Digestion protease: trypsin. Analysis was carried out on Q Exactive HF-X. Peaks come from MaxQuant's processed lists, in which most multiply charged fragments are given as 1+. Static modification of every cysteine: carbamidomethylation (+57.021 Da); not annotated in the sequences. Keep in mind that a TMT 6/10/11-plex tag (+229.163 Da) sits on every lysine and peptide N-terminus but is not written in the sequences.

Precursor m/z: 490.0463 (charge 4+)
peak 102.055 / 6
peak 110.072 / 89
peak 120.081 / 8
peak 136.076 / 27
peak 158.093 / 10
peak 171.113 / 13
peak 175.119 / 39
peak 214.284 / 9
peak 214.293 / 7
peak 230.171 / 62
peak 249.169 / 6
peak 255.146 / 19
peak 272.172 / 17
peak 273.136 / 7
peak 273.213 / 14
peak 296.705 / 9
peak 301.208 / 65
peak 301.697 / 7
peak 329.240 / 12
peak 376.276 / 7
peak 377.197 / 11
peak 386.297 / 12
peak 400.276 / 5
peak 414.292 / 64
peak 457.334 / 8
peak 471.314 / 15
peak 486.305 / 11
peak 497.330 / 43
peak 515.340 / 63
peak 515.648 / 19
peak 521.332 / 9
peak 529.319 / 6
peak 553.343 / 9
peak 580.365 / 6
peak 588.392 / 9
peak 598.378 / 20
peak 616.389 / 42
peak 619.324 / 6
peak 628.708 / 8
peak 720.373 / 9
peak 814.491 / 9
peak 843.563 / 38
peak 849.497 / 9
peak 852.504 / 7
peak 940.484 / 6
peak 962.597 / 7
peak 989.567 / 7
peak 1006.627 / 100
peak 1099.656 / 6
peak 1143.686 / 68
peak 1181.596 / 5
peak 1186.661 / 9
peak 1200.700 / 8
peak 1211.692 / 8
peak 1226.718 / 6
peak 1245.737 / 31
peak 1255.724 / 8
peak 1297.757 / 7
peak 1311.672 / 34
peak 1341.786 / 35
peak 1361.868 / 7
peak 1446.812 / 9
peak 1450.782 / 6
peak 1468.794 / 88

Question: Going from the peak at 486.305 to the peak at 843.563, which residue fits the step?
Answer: Observed 357.258, residue mass 357.258, matched to lysine (K) with a TMT 6/10/11-plex tag.

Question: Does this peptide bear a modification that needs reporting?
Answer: None.

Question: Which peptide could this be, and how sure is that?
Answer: ALTTPTHYKLTPR, secure, 99%

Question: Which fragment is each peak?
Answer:
imm(H): 110.072
imm(Y): 136.076
y1-NH3: 158.093
y1: 175.119
tag ion: 230.171
y2-NH3: 255.146
y2: 272.172
a1: 273.213
b1: 301.208
a2: 386.297
b2: 414.292
y4: 486.305
b3-H2O: 497.330
b3: 515.340
int(YK): 521.332
a4: 588.392
b4-H2O: 598.378
b4: 616.389
b6: 814.491
y5: 843.563
y6: 1006.627
y7: 1143.686
y8-H2O: 1226.718
y9: 1341.786

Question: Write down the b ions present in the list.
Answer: b1, b2, b3, b4 and b6.

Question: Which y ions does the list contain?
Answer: y1, y2, y4, y5, y6, y7 and y9.